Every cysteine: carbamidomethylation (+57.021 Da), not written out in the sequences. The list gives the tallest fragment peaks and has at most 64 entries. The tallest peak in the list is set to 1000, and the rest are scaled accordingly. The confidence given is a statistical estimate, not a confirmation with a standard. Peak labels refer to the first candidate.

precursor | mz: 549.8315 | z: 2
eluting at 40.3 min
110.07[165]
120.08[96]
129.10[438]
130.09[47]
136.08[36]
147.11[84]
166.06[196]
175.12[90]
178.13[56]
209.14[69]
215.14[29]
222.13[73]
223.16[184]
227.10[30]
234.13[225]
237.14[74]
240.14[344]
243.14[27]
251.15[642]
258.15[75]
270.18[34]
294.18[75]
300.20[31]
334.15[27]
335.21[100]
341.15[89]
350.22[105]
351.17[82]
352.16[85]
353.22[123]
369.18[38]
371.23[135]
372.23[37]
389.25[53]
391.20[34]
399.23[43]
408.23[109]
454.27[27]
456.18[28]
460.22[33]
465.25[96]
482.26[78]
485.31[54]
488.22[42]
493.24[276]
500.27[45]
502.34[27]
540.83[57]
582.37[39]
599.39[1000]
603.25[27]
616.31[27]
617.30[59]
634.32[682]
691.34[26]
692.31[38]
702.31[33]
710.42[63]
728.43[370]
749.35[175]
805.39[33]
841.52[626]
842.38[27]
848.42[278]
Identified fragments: 175.12 y1 +R, 389.25 y3 +TL, 502.34 y4 +I, 599.39 y5 +P, 300.20 y5(2+), 728.43 y6 +E, 841.52 y7 +L, 485.31 y8(2+) +K, 258.15 b2 +EK, 371.23 b3 +L, 500.27 b4 +E, 372.23 y3-NH3, 582.37 y5-NH3, 710.42 y6-H2O, 240.14 b2-H2O, 353.22 b3-H2O, 482.26 b4-H2O, 540.83 prec-H2O(2+)
Suggested sequence: EKLEPITLR
Match confidence: 99%
Molecular formula: C49H87N13O15
Explained intensity: 38%
Protein match: Neuronal cell adhesion molecule (NRCAM, A0A6J2BBU1)
Position in protein: 150-158
Precursor neutral mass: 1097.648 Da
Stretches of unproven order: T7-L8
Likely also present: LHVDPENFK [z=2] - 147.11 y1, 251.15 b2, 294.18 y2, 350.22 b3, 408.23 y3, 465.25 b4, 634.32 y5, 691.34 b6, 749.35 y6, 805.39 b7, 848.42 y7

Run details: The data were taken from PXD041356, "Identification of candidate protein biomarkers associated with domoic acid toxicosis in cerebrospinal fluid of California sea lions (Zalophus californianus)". Origin (species): Zalophus californianus. Sample details: material: cerebrospinal fluid; setting: stranded animals in rehabilitation, collected post-mortem. Proteins were digested with trypsin. Mass spectrometer used: Orbitrap Fusion Lumos.